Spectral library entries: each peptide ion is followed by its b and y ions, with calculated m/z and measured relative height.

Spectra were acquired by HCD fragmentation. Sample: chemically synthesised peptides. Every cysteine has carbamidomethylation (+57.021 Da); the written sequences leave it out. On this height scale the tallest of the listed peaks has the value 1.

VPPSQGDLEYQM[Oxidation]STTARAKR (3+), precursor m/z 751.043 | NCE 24
- 175.119,0.03 <y1>
- 197.128,0.15 <b2>
- 294.181,0.01 <b3>
- 509.272,0.01 <b5>
- 664.841,0.01 <y11++>
- 729.362,0.02 <y12++>
- 785.904,0.03 <y13++>
- 871.928,0.06 <y15++>
- 935.957,0.03 <y16++>
- 979.473,0.05 <y17++>
- 1028.000,1.00 <y18++>
- 1039.005,0.01 <b19++>
- 1076.526,0.03 <y19++>

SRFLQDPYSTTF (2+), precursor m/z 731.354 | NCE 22
- 166.086,0.23 <y1>
- 244.140,0.08 <b2>
- 267.134,1.00 <y2>
- 368.182,0.20 <y3>
- 391.209,0.02 <b3>
- 422.719,0.07 <b7++>
- 455.214,0.12 <y4>
- 504.251,0.08 <b8++>
- 504.293,0.08 <b4>
- 547.767,0.14 <b9++>
- 598.291,0.10 <b10++>
- 618.277,0.05 <y5>
- 632.352,0.47 <b5>
- 648.815,0.27 <b11++>
- 715.330,0.40 <y6>
- 747.378,0.73 <b6>
- 830.357,0.21 <y7>
- 844.431,0.09 <b7>
- 958.415,0.05 <y8>
- 1007.495,0.70 <b8>
- 1094.526,0.42 <b9>
- 1195.574,0.73 <b10>
- 1218.568,0.04 <y10>
- 1296.622,0.10 <b11>

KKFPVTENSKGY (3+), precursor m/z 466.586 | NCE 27
- 129.102,0.34 <b2++>
- 182.081,0.13 <y1>
- 239.103,0.18 <y2>
- 251.163,0.09 <b4++>
- 257.197,0.06 <b2>
- 284.640,0.02 <y5++>
- 300.697,0.24 <b5++>
- 349.161,0.03 <y6++>
- 351.221,0.09 <b6++>
- 367.198,0.21 <y3>
- 399.685,0.27 <y7++>
- 404.266,0.17 <b3>
- 415.742,0.11 <b7++>
- 454.230,0.29 <y4>
- 472.764,0.03 <b8++>
- 497.746,0.11 <y9++>
- 501.318,0.09 <b4>
- 568.273,0.87 <y5>
- 571.280,0.10 <y10++>
- 580.327,0.06 <b10++>
- 600.387,0.21 <b5>
- 608.838,0.08 <b11++>
- 635.327,0.10 <y11++>
- 697.315,0.65 <y6>
- 701.434,0.06 <b6>
- 798.363,1.00 <y7>
- 830.477,0.03 <b7>
- 897.431,0.04 <y8>
- 994.484,0.03 <y9>
- 1031.552,0.02 <b9>

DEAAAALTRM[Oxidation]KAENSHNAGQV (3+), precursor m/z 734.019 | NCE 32
- 118.086,0.08 <y1>
- 245.077,1.00 <b2>
- 246.145,0.06 <y2>
- 303.166,0.02 <y3>
- 316.114,0.64 <b3>
- 387.151,0.21 <b4>
- 458.188,0.08 <b5>
- 488.246,0.04 <y5>
- 529.225,0.05 <b6>
- 623.316,0.03 <b12++>
- 625.305,0.06 <y6>
- 712.337,0.06 <y7>
- 729.349,0.02 <y13++>
- 779.873,0.04 <y14++>
- 826.380,0.04 <y8>
- 836.415,0.06 <y15++>
- 856.905,0.06 <b16++>
- 871.934,0.13 <y16++>
- 899.458,0.07 <b9>
- 907.452,0.20 <y17++>
- 913.926,0.04 <b17++>
- 942.971,0.11 <y18++>
- 955.423,0.03 <y9>
- 977.955,0.03 <b19++>
- 978.489,0.16 <y19++>
- 1026.460,0.03 <y10>
- 1041.985,0.03 <b20++>

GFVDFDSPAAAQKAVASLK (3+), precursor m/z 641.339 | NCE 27
- 147.113,0.08 <y1>
- 205.097,0.38 <b2>
- 260.197,0.03 <y2>
- 304.166,0.12 <b3>
- 418.266,0.05 <y4>
- 419.193,0.06 <b4>
- 577.848,0.21 <y12++>
- 621.364,0.33 <y13++>
- 678.878,0.41 <y14++>
- 752.412,0.54 <y15++>
- 809.925,1.00 <y16++>
- 859.460,0.41 <y17++>
- 915.562,0.04 <y9>
- 986.599,0.03 <y10>
- 1154.689,0.05 <y12>

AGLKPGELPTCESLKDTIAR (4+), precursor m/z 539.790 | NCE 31
- 129.066,0.03 <b2>
- 175.119,0.05 <y1>
- 242.150,0.03 <b3>
- 246.156,0.02 <y2>
- 327.184,0.03 <b7++>
- 359.240,0.02 <y3>
- 370.245,0.01 <b4>
- 398.205,0.02 <y10+++>
- 452.267,0.03 <y8++>
- 460.288,0.05 <y4>
- 464.238,0.52 <y12+++>
- 482.777,0.01 <b10++>
- 516.788,0.02 <y9++>
- 575.315,0.09 <y5>
- 596.305,0.05 <y16+++>
- 596.803,0.14 <y10++>
- 639.003,0.03 <y17+++>
- 647.327,0.28 <y11++>
- 653.362,0.58 <b7>
- 695.853,1.00 <y12++>
- 703.410,0.06 <y6>
- 752.395,0.05 <y13++>
- 766.446,0.16 <b8>
- 893.954,0.06 <y16++>
- 903.526,0.04 <y8>
- 1032.568,0.02 <y9>
- 1192.599,0.03 <y10>

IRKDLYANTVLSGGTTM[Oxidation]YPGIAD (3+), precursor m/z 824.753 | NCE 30
- 134.045,0.31 <y1>
- 205.082,0.60 <y2>
- 270.192,0.06 <b2>
- 430.753,0.03 <b7++>
- 472.240,1.00 <y5>
- 487.775,0.04 <b8++>
- 513.314,0.08 <b4>
- 538.298,0.15 <b9++>
- 587.833,0.15 <b10++>
- 626.398,0.05 <b5>
- 635.304,0.11 <y6>
- 644.375,0.14 <b11++>
- 687.891,0.05 <b12++>
- 744.912,0.05 <b14++>
- 789.462,0.09 <b6>
- 795.436,0.08 <b15++>
- 845.960,0.16 <b16++>
- 860.499,0.12 <b7>
- 919.477,0.32 <b17++>
- 1001.009,0.32 <b18++>
- 1075.589,0.09 <b9>
- 1078.046,0.28 <b20++>
- 1134.588,0.05 <b21++>
- 1174.658,0.16 <b10>
- 1287.742,0.12 <b11>
- 1374.774,0.06 <b12>

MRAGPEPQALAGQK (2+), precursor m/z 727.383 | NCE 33
- 147.113,1.00 <y1>
- 275.171,0.25 <y2>
- 288.149,0.15 <b2>
- 332.193,0.99 <y3>
- 403.230,0.93 <y4>
- 434.211,0.20 <b8++>
- 469.729,0.69 <b9++>
- 516.314,0.25 <y5>
- 526.271,0.31 <b10++>
- 561.790,0.18 <b11++>
- 587.351,0.17 <y6>
- 642.303,0.92 <b6>
- 812.462,0.37 <y8>
- 867.414,0.18 <b8>
- 938.451,0.59 <b9>
- 1051.535,0.65 <b10>
- 1095.579,0.27 <y11>
- 1122.572,0.73 <b11>
- 1166.616,0.28 <y12>
- 1179.594,0.43 <b12>
- 1307.652,0.33 <b13>

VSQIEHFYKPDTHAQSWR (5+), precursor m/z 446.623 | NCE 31
- 175.119,0.32 <y1>
- 187.108,0.08 <b2>
- 361.198,0.06 <y2>
- 366.509,0.12 <y9+++>
- 392.696,0.33 <y6++>
- 409.207,0.06 <y10+++>
- 428.250,0.04 <b4>
- 443.220,0.82 <y7++>
- 448.230,0.33 <y3>
- 502.745,0.03 <b8++>
- 512.585,0.08 <y12+++>
- 528.260,0.03 <b13+++>
- 549.260,1.00 <y9++>
- 558.271,0.57 <y13+++>
- 576.289,0.49 <y4>
- 601.285,0.18 <y14+++>
- 613.307,0.31 <y10++>
- 638.980,0.35 <y15+++>
- 647.326,0.85 <y5>
- 694.839,0.21 <y11++>
- 768.373,0.27 <y12++>
- 784.385,0.12 <y6>
- 836.903,0.06 <y13++>
- 885.433,0.11 <y7>
- 901.424,0.04 <y14++>
- 1000.460,0.05 <y8>
- 1097.512,0.30 <y9>

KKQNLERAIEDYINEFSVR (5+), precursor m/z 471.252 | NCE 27
- 129.102,0.03 <b2++>
- 175.119,0.12 <y1>
- 181.113,0.03 <y3++>
- 254.648,0.05 <y4++>
- 257.197,0.01 <b2>
- 274.187,0.12 <y2>
- 306.695,0.01 <b5++>
- 319.169,0.01 <y5++>
- 361.219,1.00 <y3>
- 361.221,1.00 <b9+++>
- 376.190,0.01 <y6++>
- 404.235,0.02 <b10+++>
- 442.577,0.24 <b11+++>
- 484.785,0.01 <b8++>
- 496.932,0.09 <b12+++>
- 508.288,0.42 <y4>
- 534.626,0.02 <b13+++>
- 541.327,0.03 <b9++>
- 572.641,0.03 <b14+++>
- 605.849,0.04 <b10++>
- 615.655,0.03 <b15+++>
- 637.330,0.13 <y5>
- 663.362,0.86 <b11++>
- 744.894,0.75 <b12++>
- 751.373,0.09 <y6>
- 801.436,0.17 <b13++>
- 858.457,0.09 <b14++>
- 922.979,0.01 <b15++>

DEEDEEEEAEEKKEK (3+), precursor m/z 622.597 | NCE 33
- 147.113,0.16 <y1>
- 245.077,0.93 <b2>
- 276.155,0.14 <y2>
- 374.119,0.20 <b3>
- 404.250,0.11 <y3>
- 431.237,0.10 <y7++>
- 495.759,0.07 <y8++>
- 532.345,0.10 <y4>
- 560.280,0.18 <y9++>
- 624.801,0.39 <y10++>
- 661.388,0.12 <y5>
- 689.323,0.36 <y11++>
- 746.836,0.86 <y12++>
- 790.430,0.09 <y6>
- 811.357,1.00 <y13++>
- 861.468,0.23 <y7>
- 990.510,0.21 <y8>
- 1119.553,0.14 <y9>
- 1248.595,0.07 <y10>

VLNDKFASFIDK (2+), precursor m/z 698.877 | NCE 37
- 147.113,0.49 <y1>
- 213.160,0.47 <b2>
- 262.140,1.00 <y2>
- 327.203,0.08 <b3>
- 375.224,0.27 <y3>
- 442.230,0.09 <b4>
- 478.266,0.07 <y8++>
- 522.292,0.18 <y4>
- 535.779,0.05 <y9++>
- 570.325,0.04 <b5>
- 592.801,0.12 <y10++>
- 609.324,0.32 <y5>
- 649.343,0.10 <y11++>
- 680.361,0.38 <y6>
- 717.393,0.10 <b6>
- 788.430,0.05 <b7>
- 827.430,0.46 <y7>
- 875.462,0.06 <b8>
- 955.525,0.15 <y8>
- 1022.531,0.03 <b9>
- 1070.552,0.11 <y9>
- 1184.595,0.17 <y10>
- 1250.642,0.01 <b11>
- 1297.679,0.02 <y11>